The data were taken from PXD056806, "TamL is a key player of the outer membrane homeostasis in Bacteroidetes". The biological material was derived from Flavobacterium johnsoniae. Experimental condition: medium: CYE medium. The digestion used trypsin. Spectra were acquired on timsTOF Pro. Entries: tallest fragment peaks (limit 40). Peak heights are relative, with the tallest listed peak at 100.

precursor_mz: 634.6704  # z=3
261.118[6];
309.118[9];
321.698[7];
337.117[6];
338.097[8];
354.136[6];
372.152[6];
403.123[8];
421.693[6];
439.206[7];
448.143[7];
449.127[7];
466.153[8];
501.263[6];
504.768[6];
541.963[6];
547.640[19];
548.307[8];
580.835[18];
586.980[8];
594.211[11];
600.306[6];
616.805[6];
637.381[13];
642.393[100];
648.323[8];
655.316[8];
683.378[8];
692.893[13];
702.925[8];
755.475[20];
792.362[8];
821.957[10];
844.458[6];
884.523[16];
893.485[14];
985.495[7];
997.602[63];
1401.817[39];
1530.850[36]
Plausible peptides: {"ENQEQLYLEIPKLER": 0.99}
Elemental formula: C84H136N22O28 | Error: -0.0 ppm | Matched intensity: 60% | Bond coverage: 8 of 14 | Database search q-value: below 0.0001 | Measured neutral mass: 1900.989 Da
Peaks accounted for: y5 at 642.393, y5++ at 321.698, y6 at 755.475, y7 at 884.523, y8 at 997.602, y9++ at 580.835, y10++ at 637.381, y11 at 1401.817, y12 at 1530.850, b3 at 372.152, y11-NH3++ at 692.893, b3-H2O at 354.136